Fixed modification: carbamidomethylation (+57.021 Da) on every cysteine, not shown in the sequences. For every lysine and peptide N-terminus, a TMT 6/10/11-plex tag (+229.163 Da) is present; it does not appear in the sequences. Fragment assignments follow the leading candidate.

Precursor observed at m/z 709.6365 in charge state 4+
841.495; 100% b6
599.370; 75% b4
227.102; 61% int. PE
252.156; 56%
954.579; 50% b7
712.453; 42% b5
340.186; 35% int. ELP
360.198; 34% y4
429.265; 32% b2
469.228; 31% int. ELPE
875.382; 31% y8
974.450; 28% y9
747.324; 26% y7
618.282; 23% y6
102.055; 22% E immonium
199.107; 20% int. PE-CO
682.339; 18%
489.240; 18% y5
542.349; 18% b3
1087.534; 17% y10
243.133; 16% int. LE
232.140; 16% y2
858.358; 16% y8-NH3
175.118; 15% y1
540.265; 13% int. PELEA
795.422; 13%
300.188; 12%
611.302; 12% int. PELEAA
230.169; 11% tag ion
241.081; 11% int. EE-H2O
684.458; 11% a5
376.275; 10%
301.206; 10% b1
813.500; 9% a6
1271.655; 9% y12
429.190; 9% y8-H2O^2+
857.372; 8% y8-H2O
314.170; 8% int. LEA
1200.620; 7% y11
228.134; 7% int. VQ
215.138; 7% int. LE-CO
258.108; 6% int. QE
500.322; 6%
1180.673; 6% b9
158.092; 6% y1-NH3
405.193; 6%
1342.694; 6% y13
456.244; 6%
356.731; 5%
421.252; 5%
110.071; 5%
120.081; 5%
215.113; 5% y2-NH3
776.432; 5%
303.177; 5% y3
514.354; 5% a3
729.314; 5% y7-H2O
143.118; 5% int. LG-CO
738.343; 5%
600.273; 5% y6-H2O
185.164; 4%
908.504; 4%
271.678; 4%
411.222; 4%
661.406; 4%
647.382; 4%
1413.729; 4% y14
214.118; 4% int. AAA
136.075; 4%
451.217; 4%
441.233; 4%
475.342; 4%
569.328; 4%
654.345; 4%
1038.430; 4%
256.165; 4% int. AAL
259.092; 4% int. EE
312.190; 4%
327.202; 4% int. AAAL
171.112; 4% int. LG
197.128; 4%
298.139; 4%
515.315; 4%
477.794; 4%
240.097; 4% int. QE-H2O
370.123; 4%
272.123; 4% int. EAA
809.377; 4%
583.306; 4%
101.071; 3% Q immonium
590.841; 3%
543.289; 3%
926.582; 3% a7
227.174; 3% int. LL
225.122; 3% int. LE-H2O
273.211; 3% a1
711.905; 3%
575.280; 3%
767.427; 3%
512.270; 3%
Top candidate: AQLGLELPELEAAALLVQEEEGAGR (prob. 99%)
Modified residues: only the fixed ones
Theoretical neutral mass: 2834.5228 Da
Mass error: -2.1 ppm
Explained intensity: 79%
Backbone bonds with an ion: 22 of 24
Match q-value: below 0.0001
Protein's organism: Mus musculus
Order not shown by the fragments: P8-E9, L10-E11

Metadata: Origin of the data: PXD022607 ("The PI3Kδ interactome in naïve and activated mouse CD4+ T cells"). Sampled organism(s): Mus musculus. The peptides come from proteins digested with trypsin. Instrument: Q Exactive Plus; fragmentation: HCD.